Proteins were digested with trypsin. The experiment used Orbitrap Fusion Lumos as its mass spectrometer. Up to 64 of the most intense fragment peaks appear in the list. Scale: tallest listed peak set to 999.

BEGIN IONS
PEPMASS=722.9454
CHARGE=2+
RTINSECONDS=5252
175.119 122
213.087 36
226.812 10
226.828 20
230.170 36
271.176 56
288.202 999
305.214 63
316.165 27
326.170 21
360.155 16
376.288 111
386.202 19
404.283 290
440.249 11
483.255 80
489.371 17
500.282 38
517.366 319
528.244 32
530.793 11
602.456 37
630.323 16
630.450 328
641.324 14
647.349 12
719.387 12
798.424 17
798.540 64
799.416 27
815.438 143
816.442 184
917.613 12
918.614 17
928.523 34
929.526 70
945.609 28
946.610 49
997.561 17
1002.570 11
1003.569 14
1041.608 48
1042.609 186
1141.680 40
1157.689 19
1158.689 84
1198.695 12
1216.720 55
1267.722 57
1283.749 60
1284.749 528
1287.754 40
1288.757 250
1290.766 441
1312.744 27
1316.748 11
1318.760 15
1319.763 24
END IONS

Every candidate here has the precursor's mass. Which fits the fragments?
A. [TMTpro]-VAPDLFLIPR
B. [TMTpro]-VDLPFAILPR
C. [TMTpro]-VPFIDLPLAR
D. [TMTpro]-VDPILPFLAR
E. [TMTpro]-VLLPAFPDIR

Choice E, [TMTpro]-VLLPAFPDIR.

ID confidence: near certain
Fragment matches: y2 (288.202); b3 (630.450); b2 (517.366); b1 (404.283); y7 (815.438); y1 (175.119); a1 (376.288); y4-NH3 (483.255); b5 (798.540); cleaved tag (305.214); y2-NH3 (271.176); y9 (1041.608); y4 (500.282); a3 (602.456); int. PD (213.087); y8 (928.523); int. PAFPD (528.244); b6 (945.609); int. PAF (316.165); int. PDI (326.170); y3-NH3 (386.202); b8 (1157.689); a2 (489.371); int. FPD (360.155); y5-NH3 (630.323); int. PAFPDI (641.324); y5 (647.349); a6 (917.613)